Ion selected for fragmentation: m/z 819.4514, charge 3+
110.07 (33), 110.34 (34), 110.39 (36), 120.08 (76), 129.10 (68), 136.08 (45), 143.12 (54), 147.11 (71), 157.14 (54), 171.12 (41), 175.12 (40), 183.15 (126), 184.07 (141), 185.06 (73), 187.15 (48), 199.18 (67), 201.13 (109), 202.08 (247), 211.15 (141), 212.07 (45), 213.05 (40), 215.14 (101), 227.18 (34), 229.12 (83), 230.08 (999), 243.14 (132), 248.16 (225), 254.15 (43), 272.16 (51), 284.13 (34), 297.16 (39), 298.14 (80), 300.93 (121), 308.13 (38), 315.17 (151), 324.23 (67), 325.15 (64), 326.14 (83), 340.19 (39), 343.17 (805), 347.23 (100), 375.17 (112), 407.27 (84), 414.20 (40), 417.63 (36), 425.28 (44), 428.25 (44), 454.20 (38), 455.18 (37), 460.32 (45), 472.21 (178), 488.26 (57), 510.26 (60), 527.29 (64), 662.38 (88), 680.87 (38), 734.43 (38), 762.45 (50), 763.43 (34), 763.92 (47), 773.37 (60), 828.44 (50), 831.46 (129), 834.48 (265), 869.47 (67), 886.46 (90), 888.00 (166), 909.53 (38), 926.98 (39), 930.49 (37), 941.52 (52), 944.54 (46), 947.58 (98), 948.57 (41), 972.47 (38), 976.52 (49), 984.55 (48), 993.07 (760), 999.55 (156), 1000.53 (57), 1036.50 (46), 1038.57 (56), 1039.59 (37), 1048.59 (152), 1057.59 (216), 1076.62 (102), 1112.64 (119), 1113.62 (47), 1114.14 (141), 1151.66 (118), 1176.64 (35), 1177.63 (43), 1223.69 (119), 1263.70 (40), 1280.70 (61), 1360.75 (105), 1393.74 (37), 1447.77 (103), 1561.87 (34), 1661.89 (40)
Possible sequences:
* NDIEPIITLSHFELPYNLVTK: very strong, 99%
Chemical formula: C114H178N26O34; Intensity explained: 71%; Cleavages seen: 16 of 20; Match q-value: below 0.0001; Precursor neutral mass: 2455.332 Da
Peak annotations:
230.08 b2
343.17 b3
993.07 y17^2
834.48 y7
202.08 a2
248.16 y2
1057.59 y18^2
472.21 b4
888.00 y15^2
1048.59 y18-18^2
315.17 a3
211.15 internal PI
1114.14 y19^2
243.14 internal IE
831.46 y14^2
183.15 internal PI-28
1223.69 y10
375.17 internal PYN
201.13 internal LS
1360.75 y11
1447.77 y12
1076.62 y9
215.14 internal IT
347.23 y3
947.58 y8
229.12 internal DI
326.14 b3-17
120.08 imm. F
147.11 y1
129.10 y1-18
324.23 internal PII
199.18 internal II-28
325.15 b3-18
488.26 internal LPYN
984.55 y17-17^2
187.15 internal IT-28
944.54 y16^2
460.32 y4
212.07 b2-18
136.08 imm. Y
425.28 internal PIIT
428.25 internal NLVT
213.05 b2-17
1661.89 y14
340.19 internal IEP
680.87 y11^2
454.20 b4-18
455.18 b4-17
227.18 internal II
110.07 imm. H

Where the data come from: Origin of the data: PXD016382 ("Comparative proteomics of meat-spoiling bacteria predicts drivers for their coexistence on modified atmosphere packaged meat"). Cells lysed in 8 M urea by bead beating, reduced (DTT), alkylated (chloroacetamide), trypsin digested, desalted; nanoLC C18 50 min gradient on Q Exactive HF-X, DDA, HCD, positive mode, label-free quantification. Experimental condition: material: bacterial cells; medium: meat simulation medium; time: exponential growth phase. Protein cleavage by trypsin. Acquired on Q Exactive HF-X with HCD.